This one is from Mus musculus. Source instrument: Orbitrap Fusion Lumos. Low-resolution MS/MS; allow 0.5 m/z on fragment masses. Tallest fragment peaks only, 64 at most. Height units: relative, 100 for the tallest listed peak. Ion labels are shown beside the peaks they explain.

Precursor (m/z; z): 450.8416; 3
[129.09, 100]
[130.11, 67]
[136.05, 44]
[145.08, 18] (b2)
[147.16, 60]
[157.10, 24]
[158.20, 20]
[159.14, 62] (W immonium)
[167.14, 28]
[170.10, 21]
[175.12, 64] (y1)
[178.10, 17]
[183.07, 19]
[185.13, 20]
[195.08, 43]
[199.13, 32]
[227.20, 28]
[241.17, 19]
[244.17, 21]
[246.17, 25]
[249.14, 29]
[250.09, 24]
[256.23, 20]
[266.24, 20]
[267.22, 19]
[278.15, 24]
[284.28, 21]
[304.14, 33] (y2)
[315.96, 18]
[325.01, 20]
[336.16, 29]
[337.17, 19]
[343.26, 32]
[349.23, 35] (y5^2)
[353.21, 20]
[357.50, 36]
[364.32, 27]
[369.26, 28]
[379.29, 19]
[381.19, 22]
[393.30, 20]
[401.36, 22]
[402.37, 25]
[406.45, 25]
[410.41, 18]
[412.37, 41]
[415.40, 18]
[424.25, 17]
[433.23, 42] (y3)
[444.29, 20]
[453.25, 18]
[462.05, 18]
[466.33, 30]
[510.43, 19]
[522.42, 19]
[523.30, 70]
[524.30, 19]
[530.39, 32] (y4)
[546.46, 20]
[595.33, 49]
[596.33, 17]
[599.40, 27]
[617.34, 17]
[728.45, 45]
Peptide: GSWGHES[+79.9663]PEER
Chance of being right: 0.85
Close rivals: GS[+79.9663]WGHESPEER, 0.10
The doubt is over which residue is modified.
Calculated monoisotopic mass: 1349.5038 Da | Intensity explained: 15% | Bonds covered: 6 of 10 | From protein: G patch domain-containing protein 8 (Gpatch8, A2A6A1)